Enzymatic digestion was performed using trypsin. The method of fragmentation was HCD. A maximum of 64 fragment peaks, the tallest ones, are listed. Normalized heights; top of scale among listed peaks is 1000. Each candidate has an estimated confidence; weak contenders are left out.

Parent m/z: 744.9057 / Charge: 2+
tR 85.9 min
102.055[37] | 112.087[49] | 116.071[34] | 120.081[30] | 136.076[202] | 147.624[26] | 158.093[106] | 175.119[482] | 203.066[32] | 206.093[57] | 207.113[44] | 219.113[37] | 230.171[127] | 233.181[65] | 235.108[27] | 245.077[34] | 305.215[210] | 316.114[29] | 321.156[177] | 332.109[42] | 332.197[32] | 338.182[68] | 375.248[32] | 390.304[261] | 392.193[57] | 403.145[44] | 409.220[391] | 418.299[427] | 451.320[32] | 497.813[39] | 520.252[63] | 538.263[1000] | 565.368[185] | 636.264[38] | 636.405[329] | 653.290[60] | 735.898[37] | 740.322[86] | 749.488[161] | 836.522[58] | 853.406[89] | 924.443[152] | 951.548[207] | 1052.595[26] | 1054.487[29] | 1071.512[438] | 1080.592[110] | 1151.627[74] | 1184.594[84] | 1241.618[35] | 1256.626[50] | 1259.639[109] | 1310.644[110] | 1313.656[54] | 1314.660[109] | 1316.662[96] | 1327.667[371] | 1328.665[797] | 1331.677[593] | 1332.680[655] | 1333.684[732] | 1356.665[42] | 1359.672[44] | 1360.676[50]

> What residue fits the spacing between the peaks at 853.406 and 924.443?
Observed 71.037, residue mass 71.037, matched to alanine (A).

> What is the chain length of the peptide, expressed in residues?
Length: 10 residues.

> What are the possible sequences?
{"(+304.21)-IFALSDEAYR": "near certain"}

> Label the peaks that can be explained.
175.119	y1+ +R
338.182	y2+ +Y
409.220	y3+ +A
538.263	y4+ +E
653.290	y5+ +D
740.322	y6+ +S
853.406	y7+ +L
924.443	y8+ +A
1071.512	y9+ +F
418.299	b1+ +(+304.21)-I
565.368	b2+ +F
636.405	b3+ +A
749.488	b4+ +L
836.522	b5+ +S
951.548	b6+ +D
1080.592	b7+ +E
1151.627	b8+ +A
158.093	y1-NH3+
321.156	y2-NH3+
392.193	y3-NH3+
520.252	y4-H2O+
636.264	y5-NH3+
1054.487	y9-NH3+
390.304	a1+
1052.595	a7+
735.898	precursor-H2O++
203.066	int SD
207.113	int AY-CO
219.113	int FA
235.108	int AY
245.077	int DE
316.114	int DEA
332.109	int SDE
332.197	int FAL
403.145	int SDEA
102.055	imm(E)
112.087	imm(R-NH3)
120.081	imm(F)
136.076	imm(Y)
305.215	whole tag

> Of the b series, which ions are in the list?
b1, b2, b3, b4, b5, b6, b7 and b8.

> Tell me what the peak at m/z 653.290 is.
Peak m/z 653.290 -> y5+: the last 5 residues (DEAYR), charge 1+.